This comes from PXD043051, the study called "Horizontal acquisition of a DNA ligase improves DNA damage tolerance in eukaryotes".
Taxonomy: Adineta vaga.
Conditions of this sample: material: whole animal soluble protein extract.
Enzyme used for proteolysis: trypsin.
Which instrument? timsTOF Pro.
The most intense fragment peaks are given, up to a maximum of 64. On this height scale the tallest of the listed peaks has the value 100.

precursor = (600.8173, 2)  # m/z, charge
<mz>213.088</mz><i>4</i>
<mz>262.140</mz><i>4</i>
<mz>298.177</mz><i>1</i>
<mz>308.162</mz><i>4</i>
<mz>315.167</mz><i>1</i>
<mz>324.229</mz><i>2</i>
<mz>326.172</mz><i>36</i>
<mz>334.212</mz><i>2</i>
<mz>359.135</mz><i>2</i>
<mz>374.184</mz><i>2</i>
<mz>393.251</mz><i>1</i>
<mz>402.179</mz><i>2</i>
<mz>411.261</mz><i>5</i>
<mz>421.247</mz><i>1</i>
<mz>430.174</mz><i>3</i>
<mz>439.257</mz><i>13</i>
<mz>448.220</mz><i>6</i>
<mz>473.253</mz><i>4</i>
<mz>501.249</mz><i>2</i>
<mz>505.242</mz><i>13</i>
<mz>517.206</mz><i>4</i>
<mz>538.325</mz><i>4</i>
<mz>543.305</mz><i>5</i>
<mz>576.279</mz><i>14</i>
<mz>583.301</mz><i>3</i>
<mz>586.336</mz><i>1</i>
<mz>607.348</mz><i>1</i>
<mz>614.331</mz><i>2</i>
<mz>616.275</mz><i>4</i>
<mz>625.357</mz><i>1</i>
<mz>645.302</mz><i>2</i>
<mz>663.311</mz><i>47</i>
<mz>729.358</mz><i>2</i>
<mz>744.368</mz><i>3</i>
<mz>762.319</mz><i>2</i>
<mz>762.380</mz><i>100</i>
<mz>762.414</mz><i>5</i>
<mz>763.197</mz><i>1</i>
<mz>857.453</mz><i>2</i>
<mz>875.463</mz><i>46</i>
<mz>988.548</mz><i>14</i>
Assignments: y2 +DK = 262.140; y3 +W = 448.220; y4 +G = 505.242; y5 +A = 576.279; y6 +S = 663.311; y7 +V = 762.380; y8 +I = 875.463; y9 +L = 988.548; y10^2 +P = 543.305; b2 +DP = 213.088; b3 +L = 326.172; b4 +I = 439.257; b5 +V = 538.325; b6 +S = 625.357; y6-H2O = 645.302; y7-H2O = 744.368; y8-H2O = 857.453; b3-H2O = 308.162; b4-H2O = 421.247; b6-H2O = 607.348; a3 = 298.177; a4 = 411.261; internal-VSAG = 315.167; internal-PLI = 324.229; internal-GWD = 359.135; internal-SAGW = 402.179; internal-AGWD = 430.174
Best candidate: DPLIVSAGWDK
Match probability: 0.99
Lower-ranked matches: none
Modifications: none
Calculated monoisotopic mass: 1199.6186 Da
Bonds covered: 9 of 10
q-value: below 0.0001
Observed mass: 1199.620 Da